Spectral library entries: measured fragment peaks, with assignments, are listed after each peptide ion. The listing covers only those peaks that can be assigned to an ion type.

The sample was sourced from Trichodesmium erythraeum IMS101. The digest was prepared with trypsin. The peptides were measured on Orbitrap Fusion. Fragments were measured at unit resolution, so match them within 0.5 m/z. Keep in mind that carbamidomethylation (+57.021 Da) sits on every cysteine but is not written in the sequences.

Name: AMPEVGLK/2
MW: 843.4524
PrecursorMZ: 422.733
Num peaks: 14
147.08 284 y1
175.01 999 a2
185.06 73 b2-H2O
203.04 106 b2
260.11 64 y2
272.03 85 a3
317.15 438 y3
321.63 310 y6 2+
399.16 60 y4-NH3
416.20 718 y4
527.24 115 y5-H2O
545.19 453 y5
642.31 802 y6
643.30 325 y6 isotope
How sure: 99%